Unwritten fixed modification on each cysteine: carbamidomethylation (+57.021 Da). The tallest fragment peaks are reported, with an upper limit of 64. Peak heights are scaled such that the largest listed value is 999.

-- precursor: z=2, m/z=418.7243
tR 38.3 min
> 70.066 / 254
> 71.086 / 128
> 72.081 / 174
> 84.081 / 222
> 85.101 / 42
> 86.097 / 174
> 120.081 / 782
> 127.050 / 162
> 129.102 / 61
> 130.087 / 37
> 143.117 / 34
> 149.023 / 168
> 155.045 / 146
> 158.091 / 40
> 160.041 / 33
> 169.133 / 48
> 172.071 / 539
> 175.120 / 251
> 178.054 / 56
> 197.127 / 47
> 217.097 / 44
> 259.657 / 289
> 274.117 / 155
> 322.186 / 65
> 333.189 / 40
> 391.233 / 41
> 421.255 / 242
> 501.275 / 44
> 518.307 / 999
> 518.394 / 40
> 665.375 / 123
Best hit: GNFPVFR
Assignment confidence: confident
Alternative assignments: -
Elemental formula: C40H57N11O9 | Precursor error: -0.0 ppm | Share of listed intensity explained: 75% | Bond coverage: 5 of 6 | Protein: Leucine--tRNA ligase (leuS, A0A9R0P7W3) | Protein positions: 250-256 | Protein's organism: Amycolatopsis mediterranei | Observed mass: 835.434 Da | Stretches of unproven order: G1-N2
Peak labels:
70.07 Imm-P
72.08 Imm-V
120.08 Imm-F
155.05 b_2-17
158.09 y_1-17
169.13 int(PV-28)
172.07 b_2
175.12 y_1
197.13 int(PV)
259.66 y_4^2
322.19 y_2
333.19 y_5^2
421.26 y_3
501.28 y_4-17
518.31 y_4
665.38 y_5

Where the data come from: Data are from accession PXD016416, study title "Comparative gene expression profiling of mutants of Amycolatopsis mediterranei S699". The sample was obtained from Amycolatopsis mediterranei S699. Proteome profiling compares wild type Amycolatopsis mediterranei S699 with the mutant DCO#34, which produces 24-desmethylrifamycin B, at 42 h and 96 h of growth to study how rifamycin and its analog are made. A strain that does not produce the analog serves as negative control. Experimental condition: material: cells. The digesting enzyme was trypsin. The spectra were recorded on Q Exactive.